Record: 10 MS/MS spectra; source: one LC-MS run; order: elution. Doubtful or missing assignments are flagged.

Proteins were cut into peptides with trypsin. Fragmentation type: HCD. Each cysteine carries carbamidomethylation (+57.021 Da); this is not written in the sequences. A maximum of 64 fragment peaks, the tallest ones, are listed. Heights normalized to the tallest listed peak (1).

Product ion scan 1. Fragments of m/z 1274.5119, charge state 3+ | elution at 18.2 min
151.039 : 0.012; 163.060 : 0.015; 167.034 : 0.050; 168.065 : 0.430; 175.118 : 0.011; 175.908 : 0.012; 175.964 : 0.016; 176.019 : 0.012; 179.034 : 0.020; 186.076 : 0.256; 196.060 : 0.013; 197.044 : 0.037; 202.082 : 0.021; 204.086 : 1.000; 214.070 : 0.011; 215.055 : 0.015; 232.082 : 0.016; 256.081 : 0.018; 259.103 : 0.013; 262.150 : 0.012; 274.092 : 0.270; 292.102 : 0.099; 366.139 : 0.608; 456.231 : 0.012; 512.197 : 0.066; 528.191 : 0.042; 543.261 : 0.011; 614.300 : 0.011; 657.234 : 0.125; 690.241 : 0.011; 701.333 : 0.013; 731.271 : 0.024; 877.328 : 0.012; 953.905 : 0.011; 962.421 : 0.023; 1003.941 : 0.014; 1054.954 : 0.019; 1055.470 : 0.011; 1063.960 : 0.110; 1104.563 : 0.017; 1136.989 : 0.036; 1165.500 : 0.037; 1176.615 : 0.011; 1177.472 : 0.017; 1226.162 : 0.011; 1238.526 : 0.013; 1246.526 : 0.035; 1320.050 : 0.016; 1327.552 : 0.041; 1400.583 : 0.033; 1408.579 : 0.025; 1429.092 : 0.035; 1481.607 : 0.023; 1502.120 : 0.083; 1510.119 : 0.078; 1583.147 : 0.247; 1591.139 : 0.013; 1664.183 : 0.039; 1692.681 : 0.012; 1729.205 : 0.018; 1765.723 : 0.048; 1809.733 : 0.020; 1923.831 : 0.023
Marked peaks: 175.12 = y1, 262.15 = y2, 456.23 = y4, 543.26 = y5, 614.30 = y6, 701.33 = y7, 202.08 = b2, 259.10 = b3, 168.07 = HexNAc-2H2O oxonium, 186.08 = HexNAc-H2O oxonium, 204.09 = HexNAc oxonium, 274.09 = NeuAc-H2O oxonium, 292.10 = NeuAc oxonium, 366.14 = HexHexNAc oxonium, 512.20 = HexHexNAcFuc oxonium, 528.19 = Hex2HexNAc oxonium, 657.23 = HexHexNAcNeuAc oxonium, 962.42 = Y0^2, 1063.96 = Y1^2, 1136.99 = Y1+Fuc^2, 1165.50 = Y2^2, 1238.53 = Y2+Fuc^2, 1246.53 = Y3^2, 1327.55 = Y4^2, 1408.58 = Y5^2, 1923.83 = Y0
Best candidate: NSGLYTCQAN(HexNAc4Hex4Fuc1NeuAc1)NSASGHSR
Assignment confidence: fairly confident, 90%
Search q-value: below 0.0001

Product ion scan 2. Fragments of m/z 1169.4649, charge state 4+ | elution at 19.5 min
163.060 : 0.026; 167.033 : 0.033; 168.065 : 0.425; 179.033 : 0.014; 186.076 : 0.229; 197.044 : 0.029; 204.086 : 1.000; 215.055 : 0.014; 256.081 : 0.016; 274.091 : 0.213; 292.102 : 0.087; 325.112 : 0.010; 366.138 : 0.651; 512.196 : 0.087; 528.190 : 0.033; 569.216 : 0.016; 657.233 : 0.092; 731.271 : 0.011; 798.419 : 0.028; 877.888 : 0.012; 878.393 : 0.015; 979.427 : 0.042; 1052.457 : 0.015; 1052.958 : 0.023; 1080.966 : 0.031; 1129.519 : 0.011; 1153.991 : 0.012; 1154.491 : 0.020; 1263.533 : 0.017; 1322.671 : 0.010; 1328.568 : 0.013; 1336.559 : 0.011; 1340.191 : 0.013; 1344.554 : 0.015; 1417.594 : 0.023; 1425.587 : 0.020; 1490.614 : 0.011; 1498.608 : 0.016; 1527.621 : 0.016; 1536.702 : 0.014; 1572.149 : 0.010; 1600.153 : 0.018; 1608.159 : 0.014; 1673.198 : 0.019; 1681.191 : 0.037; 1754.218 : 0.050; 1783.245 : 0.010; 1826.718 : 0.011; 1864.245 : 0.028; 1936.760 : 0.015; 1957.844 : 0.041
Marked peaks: no assignments
Best candidate: no confident match

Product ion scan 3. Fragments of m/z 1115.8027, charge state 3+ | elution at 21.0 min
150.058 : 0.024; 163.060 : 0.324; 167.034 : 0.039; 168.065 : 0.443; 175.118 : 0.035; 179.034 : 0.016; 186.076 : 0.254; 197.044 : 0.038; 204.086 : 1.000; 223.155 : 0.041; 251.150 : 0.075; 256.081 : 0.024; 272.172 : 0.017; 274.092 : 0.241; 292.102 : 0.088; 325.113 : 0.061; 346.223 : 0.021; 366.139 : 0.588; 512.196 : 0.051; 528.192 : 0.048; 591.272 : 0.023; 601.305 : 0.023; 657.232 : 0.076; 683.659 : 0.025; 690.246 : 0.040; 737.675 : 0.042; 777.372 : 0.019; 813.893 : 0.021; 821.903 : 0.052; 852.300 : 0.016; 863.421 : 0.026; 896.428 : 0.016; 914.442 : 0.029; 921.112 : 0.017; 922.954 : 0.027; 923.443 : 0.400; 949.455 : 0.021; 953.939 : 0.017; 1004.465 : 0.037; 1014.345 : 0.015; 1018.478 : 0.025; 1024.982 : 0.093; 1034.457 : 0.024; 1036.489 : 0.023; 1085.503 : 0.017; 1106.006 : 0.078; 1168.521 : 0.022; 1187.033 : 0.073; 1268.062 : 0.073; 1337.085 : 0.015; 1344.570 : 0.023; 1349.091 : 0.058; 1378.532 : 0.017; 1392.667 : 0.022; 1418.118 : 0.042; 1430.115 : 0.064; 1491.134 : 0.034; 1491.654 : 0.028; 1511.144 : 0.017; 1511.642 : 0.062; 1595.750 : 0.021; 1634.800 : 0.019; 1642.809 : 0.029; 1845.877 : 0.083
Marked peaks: 175.12 = y1, 591.27 = y5, 777.37 = y7, 949.46 = y9, 1036.49 = y10, 1392.67 = y13, 251.15 = b2, 1018.48 = y10-H2O, 346.22 = b3-H2O, 223.16 = a2, 168.07 = HexNAc-2H2O oxonium, 186.08 = HexNAc-H2O oxonium, 204.09 = HexNAc oxonium, 366.14 = HexHexNAc oxonium, 528.19 = Hex2HexNAc oxonium, 683.66 = Y2^3, 737.68 = Y3^3, 821.90 = Y0^2, 923.44 = Y1^2, 1024.98 = Y2^2, 1106.01 = Y3^2, 1187.03 = Y4^2, 1268.06 = Y5^2, 1642.81 = Y0, 1845.88 = Y1
Best candidate: HLLENSTASVSEAER with an N-glycan of about 1703 Da, composition not settled
Assignment confidence: fairly confident, 90%

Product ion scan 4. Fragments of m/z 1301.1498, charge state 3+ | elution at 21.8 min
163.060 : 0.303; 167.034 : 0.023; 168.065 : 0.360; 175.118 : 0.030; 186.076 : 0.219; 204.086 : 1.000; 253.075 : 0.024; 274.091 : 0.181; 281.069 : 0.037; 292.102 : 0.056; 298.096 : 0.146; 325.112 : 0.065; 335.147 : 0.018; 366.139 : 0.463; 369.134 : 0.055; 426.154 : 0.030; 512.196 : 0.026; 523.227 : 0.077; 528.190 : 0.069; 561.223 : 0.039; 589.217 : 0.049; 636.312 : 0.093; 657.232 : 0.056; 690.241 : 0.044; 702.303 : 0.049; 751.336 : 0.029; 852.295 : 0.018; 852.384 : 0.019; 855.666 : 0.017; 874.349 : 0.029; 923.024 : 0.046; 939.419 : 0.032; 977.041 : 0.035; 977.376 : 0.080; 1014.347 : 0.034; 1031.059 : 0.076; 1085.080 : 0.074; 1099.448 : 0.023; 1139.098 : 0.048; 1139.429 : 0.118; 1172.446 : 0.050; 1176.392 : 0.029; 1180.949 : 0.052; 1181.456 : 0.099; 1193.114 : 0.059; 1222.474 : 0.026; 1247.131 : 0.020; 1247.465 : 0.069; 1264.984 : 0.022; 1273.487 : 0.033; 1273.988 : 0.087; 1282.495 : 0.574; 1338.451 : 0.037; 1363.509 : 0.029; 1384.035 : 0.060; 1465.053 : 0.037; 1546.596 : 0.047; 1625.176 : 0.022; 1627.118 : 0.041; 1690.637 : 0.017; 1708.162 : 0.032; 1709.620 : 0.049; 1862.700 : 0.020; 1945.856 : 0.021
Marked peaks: 175.12 = y1, 335.15 = y2, 523.23 = y4, 636.31 = y5, 751.34 = y6, 852.38 = y7, 939.42 = y8, 1099.45 = y9, 298.10 = b2, 369.13 = b3, 426.15 = b4, 589.22 = b5, 702.30 = b6, 874.35 = b8, 561.22 = a5, 168.07 = HexNAc-2H2O oxonium, 186.08 = HexNAc-H2O oxonium, 204.09 = HexNAc oxonium, 366.14 = HexHexNAc oxonium, 528.19 = Hex2HexNAc oxonium, 923.02 = Y2^3, 977.04 = Y3^3, 1031.06 = Y4^3, 1085.08 = Y5^3, 1180.95 = Y0^2, 1282.50 = Y1^2, 1384.04 = Y2^2, 1465.05 = Y3^2, 1627.12 = Y5^2, 977.38 = Y3^3 M+1, 1181.46 = Y0^2 M+1
Best candidate: CHAGYIGDNCNCSTDISTCR plus an N-glycan near 1541 Da; its composition is open
Assignment confidence: fairly confident, 90%

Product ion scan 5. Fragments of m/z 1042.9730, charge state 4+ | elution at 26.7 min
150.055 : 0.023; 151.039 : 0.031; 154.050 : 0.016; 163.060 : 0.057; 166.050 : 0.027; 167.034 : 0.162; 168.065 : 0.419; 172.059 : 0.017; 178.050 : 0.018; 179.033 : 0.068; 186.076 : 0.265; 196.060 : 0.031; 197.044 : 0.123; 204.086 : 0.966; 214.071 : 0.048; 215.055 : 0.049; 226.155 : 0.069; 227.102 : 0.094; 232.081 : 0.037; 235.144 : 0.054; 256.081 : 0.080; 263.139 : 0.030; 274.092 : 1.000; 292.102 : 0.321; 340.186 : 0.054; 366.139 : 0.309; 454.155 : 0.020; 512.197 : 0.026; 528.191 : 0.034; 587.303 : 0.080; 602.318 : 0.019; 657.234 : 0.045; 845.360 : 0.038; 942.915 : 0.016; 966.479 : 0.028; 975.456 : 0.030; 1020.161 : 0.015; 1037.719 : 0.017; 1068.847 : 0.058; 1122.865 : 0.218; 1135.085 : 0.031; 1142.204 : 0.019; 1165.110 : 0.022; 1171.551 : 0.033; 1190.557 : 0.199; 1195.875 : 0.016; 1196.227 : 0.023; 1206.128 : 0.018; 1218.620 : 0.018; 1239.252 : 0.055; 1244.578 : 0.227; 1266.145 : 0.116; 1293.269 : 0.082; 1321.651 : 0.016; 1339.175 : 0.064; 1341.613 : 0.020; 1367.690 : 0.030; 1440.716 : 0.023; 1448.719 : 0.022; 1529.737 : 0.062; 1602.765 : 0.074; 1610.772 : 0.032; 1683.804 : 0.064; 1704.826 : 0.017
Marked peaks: no assignments
Best candidate: unidentified

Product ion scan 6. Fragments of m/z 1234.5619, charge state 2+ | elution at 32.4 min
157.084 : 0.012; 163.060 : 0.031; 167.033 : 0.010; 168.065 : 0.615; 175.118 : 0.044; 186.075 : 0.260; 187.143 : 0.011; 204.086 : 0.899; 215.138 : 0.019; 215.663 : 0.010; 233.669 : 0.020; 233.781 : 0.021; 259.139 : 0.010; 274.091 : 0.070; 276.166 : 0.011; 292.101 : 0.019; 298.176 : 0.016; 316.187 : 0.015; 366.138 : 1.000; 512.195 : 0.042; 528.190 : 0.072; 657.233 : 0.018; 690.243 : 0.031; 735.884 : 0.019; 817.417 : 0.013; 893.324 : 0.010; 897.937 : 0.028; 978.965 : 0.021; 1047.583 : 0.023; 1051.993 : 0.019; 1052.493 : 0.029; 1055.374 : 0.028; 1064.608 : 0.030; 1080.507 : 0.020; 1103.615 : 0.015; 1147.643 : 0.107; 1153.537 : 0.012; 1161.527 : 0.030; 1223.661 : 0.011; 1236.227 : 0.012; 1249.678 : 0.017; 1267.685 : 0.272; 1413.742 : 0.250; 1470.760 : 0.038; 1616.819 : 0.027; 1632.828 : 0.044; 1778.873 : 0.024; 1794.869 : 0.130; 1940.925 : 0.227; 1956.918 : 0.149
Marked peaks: 175.12 = y1, 276.17 = y2, 215.14 = b2, 316.19 = b3, 259.14 = y2-NH3, 298.18 = b3-H2O, 187.14 = a2, 168.07 = HexNAc-2H2O oxonium, 186.08 = HexNAc-H2O oxonium, 204.09 = HexNAc oxonium, 366.14 = HexHexNAc oxonium, 512.20 = HexHexNAcFuc oxonium, 528.19 = Hex2HexNAc oxonium, 735.88 = Y2^2, 897.94 = Y4^2, 978.97 = Y5^2, 1064.61 = Y0, 1267.69 = Y1, 1413.74 = Y1+Fuc, 1470.76 = Y2, 1616.82 = Y2+Fuc, 1632.83 = Y3, 1794.87 = Y4, 1956.92 = Y5
Best candidate: TLTLFNVTR plus an N-glycan near 1404 Da; its composition is open
Assignment confidence: fairly confident, 90%

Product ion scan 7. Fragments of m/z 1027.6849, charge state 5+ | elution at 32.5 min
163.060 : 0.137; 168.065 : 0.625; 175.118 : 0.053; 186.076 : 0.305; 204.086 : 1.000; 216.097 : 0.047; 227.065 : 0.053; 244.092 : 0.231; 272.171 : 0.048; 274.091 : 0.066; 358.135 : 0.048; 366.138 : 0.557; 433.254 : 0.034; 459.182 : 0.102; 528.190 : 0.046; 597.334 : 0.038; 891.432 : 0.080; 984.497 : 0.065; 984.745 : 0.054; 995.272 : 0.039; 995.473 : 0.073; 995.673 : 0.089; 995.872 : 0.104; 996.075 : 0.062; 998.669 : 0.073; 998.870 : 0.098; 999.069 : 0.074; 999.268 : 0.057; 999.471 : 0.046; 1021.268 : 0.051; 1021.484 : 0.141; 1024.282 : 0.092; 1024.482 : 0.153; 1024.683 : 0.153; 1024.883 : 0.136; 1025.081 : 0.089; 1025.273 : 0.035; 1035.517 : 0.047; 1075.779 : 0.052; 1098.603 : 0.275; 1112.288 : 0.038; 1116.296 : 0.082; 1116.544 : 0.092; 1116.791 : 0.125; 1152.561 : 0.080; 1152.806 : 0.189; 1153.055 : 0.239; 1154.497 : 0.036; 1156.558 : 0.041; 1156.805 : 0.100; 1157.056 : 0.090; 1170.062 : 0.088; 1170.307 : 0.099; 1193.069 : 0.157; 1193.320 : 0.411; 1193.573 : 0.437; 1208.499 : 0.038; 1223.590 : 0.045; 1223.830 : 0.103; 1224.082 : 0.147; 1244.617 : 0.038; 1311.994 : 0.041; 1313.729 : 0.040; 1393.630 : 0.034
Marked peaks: 175.12 = y1, 1098.60 = y9, 1313.73 = y11, 244.09 = b2, 358.14 = b3, 459.18 = b4, 891.43 = b8, 227.07 = b2-NH3, 216.10 = a2, 168.07 = HexNAc-2H2O oxonium, 186.08 = HexNAc-H2O oxonium, 204.09 = HexNAc oxonium, 366.14 = HexHexNAc oxonium, 528.19 = Hex2HexNAc oxonium, 1156.56 = Y5^4, 1311.99 = Y1^3, 433.25 = int PVVH, 1156.81 = Y5^4 M+1, 1157.06 = Y5^4 M+2
Best candidate: DQNTPVVHPPPTPGSCGHGGVVNISKPSVVQLNWR, glycosylated (about 1404 Da of glycan, composition uncertain)
Assignment confidence: fairly confident, 90%

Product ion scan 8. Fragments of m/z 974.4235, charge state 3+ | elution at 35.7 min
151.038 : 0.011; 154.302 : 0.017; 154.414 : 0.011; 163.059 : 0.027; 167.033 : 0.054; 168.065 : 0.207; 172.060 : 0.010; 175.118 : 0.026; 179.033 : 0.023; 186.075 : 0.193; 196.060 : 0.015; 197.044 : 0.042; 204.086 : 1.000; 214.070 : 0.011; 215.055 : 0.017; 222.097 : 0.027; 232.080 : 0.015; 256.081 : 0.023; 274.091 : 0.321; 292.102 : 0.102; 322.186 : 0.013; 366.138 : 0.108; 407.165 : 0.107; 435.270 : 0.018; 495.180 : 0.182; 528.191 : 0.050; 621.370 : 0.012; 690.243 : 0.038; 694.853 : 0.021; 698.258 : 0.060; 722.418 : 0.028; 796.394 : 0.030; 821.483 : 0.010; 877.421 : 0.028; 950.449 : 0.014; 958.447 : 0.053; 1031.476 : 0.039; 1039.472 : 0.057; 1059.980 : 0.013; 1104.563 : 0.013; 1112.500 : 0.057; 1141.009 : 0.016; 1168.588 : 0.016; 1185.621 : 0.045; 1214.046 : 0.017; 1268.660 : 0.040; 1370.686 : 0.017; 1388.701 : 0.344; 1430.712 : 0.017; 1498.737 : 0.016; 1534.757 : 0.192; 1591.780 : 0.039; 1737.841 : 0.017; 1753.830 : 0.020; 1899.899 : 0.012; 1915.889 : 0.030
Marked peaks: 175.12 = y1, 322.19 = y2, 435.27 = y3, 621.37 = y5, 722.42 = y6, 821.48 = y7, 168.07 = HexNAc-2H2O oxonium, 186.08 = HexNAc-H2O oxonium, 204.09 = HexNAc oxonium, 274.09 = NeuAc-H2O oxonium, 292.10 = NeuAc oxonium, 366.14 = HexHexNAc oxonium, 528.19 = Hex2HexNAc oxonium, 694.85 = Y1^2, 796.39 = Y2^2, 877.42 = Y3^2, 958.45 = Y4^2, 1039.47 = Y5^2, 1185.62 = Y0, 1388.70 = Y1, 1534.76 = Y1+Fuc, 1591.78 = Y2, 1737.84 = Y2+Fuc, 1753.83 = Y3, 1915.89 = Y4
Best candidate: SYN(HexNAc4Hex3Fuc1NeuAc1)VTSVLFR
Assignment confidence: fairly confident, 90%
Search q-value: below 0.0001

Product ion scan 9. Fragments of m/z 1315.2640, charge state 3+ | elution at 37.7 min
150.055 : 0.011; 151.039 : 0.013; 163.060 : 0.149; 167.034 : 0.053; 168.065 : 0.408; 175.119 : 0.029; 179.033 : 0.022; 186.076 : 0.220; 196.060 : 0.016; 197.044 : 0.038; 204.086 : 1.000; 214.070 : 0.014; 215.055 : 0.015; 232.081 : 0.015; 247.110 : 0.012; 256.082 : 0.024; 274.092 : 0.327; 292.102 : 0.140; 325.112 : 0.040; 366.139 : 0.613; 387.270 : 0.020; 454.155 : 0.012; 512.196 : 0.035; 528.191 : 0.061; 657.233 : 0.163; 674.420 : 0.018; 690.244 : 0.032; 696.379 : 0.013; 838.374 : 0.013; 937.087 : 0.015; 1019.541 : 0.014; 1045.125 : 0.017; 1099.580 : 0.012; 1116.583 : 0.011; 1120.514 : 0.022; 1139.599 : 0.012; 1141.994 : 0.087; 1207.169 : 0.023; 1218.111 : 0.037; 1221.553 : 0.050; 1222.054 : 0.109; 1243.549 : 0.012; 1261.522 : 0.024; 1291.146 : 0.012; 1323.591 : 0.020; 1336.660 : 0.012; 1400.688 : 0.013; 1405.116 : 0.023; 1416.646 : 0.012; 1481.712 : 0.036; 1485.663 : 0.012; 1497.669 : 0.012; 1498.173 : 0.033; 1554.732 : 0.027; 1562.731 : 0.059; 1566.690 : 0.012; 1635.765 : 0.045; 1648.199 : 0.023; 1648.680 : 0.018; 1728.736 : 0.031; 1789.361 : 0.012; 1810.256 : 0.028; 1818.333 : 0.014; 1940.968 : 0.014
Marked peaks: 175.12 = y1, 387.27 = y3, 674.42 = y6, 1019.54 = y9, 1099.58 = b10, 1940.97 = b18-H2O, 168.07 = HexNAc-2H2O oxonium, 186.08 = HexNAc-H2O oxonium, 204.09 = HexNAc oxonium, 366.14 = HexHexNAc oxonium, 512.20 = HexHexNAcFuc oxonium, 528.19 = Hex2HexNAc oxonium, 1116.58 = Y0^2, 1218.11 = Y1^2, 1291.15 = Y1+Fuc^2, 1400.69 = Y3^2, 1481.71 = Y4^2, 1562.73 = Y5^2
Best candidate: LDAPTNLQFVNETDSTVLVR with an N-glycan of about 1712 Da, composition not settled
Assignment confidence: fairly confident, 90%

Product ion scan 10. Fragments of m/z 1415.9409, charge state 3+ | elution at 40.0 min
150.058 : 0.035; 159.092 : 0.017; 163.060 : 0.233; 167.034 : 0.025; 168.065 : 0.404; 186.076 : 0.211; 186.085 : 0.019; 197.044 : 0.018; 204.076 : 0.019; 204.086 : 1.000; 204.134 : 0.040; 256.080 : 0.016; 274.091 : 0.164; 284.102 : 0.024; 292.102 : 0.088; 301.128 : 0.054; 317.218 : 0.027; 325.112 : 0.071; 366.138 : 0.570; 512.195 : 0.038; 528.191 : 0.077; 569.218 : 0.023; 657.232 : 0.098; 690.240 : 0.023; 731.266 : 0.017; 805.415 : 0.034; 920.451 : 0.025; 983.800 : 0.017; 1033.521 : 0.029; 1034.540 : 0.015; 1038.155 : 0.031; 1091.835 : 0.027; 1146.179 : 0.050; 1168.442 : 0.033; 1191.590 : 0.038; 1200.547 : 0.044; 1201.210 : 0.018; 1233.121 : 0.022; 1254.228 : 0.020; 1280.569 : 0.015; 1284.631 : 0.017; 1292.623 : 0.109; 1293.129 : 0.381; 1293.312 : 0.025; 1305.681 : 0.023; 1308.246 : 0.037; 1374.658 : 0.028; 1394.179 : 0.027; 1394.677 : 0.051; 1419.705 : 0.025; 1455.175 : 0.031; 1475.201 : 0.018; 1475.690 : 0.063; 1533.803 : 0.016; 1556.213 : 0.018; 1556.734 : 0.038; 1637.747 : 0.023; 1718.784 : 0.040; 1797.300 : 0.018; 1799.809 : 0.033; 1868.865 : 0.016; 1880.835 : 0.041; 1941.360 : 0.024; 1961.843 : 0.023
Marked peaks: 204.13 = y2, 317.22 = y3, 805.42 = y7, 920.45 = y8, 1033.52 = y9, 1419.71 = y13, 301.13 = b2, 168.07 = HexNAc-2H2O oxonium, 186.08 = HexNAc-H2O oxonium, 204.09 = HexNAc oxonium, 366.14 = HexHexNAc oxonium, 528.19 = Hex2HexNAc oxonium, 983.80 = Y3^3, 1091.84 = Y5^3, 1292.62 = Y1^2, 1394.18 = Y2^2, 1475.20 = Y3^2, 1556.21 = Y4^2, 186.09 = int NA, 159.09 = Imm-W, 1394.68 = Y2^2 M+1
Best candidate: YHYNASLLDGTLLDSTWNLGK carrying about 1865 Da of N-glycan of unsettled composition
Assignment confidence: fairly confident, 90%